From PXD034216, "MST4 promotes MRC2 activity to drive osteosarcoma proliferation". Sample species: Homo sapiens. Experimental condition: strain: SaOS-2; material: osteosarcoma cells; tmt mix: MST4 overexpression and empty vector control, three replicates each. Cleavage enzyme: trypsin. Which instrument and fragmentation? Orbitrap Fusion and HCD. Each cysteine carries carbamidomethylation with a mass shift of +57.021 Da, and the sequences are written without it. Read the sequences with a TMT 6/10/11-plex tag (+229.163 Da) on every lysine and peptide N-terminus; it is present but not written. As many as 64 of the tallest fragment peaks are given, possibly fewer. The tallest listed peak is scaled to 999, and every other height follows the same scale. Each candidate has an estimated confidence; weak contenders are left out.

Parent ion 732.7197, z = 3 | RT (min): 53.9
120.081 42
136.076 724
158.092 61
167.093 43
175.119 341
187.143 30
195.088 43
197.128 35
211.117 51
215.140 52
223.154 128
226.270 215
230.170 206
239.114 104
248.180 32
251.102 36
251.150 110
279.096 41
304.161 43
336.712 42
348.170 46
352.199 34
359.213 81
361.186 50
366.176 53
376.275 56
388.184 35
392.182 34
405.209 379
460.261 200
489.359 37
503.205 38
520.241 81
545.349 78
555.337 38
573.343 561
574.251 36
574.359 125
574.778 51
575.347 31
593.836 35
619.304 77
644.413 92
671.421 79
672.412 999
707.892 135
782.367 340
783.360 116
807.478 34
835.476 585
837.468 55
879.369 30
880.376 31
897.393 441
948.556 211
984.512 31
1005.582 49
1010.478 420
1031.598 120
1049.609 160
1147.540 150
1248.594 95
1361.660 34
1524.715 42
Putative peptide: ETLVYLTHLDYVDTER (prob. 0.99)
Modifications: only the fixed ones; Theoretical neutral mass: 2195.1313 Da; Source protein: Exportin-1 (XPO1, O14980); Residues: 459-474; Organism: Homo sapiens; Order not fixed by the main ion series: none
Interpreted peaks:
ion	m/z
y1	175.119
y2	304.161
y3	405.209
y4	520.241
y5	619.304
y6	782.367
y7	897.393
y8	1010.478
y9	1147.540
y10	1248.594
y11	1361.660
b1	359.213
b2	460.261
b3	573.343
b4	672.412
b5	835.476
b6	948.556
b7	1049.609
b8 2+	593.836
b10 2+	707.892
y1-NH3	158.092
y3-NH3	388.184
y4-NH3	503.205
y7-NH3	880.376
b3-H2O	555.337
b7-H2O	1031.598
a3	545.349
a4	644.413
a5	807.478
int(TL-CO)	187.143
int(TL-H2O)	197.128
int(TH-CO)	211.117
int(TL)	215.140
int(HL-CO)	223.154
int(TH)	239.114
int(DY-CO)	251.102
int(HL)	251.150
int(DY)	279.096
int(LTH)	352.199
int(HLD)	366.176
int(LDY)	392.182
imm Y	136.076
intact tag	230.170